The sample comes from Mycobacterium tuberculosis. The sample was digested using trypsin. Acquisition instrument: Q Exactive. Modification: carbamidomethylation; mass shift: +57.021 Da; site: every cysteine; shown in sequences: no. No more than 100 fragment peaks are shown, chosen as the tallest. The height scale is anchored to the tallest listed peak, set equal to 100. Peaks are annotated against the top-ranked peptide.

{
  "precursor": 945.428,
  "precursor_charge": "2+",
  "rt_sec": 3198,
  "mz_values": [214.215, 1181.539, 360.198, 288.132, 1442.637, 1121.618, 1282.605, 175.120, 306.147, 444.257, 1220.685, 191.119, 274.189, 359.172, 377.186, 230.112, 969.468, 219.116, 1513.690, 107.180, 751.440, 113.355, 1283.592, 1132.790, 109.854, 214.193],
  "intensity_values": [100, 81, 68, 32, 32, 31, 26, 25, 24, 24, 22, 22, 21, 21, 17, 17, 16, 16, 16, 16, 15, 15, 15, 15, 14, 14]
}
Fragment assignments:
m/z 175.12: y(1)
m/z 191.12: a(2)
m/z 219.12: b(2)
m/z 230.11: SAA internal
m/z 288.13: b(3)-H2O
m/z 306.15: b(3)
m/z 359.17: b(4)-H2O
m/z 360.20: y(3)
m/z 377.19: b(4)
m/z 969.47: y(8)
m/z 1181.54: y(10)
m/z 1282.61: y(11)
m/z 1442.64: y(12)
m/z 1513.69: y(13)
Candidates:
  AFSAACTPDTFVFDGQR	99%
PTMs: only the fixed ones; Theoretical neutral mass: 1888.8414 Da; Share of listed intensity explained: 58%; Bond coverage: 9 of 16; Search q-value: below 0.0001; Measured neutral mass: 1888.841 Da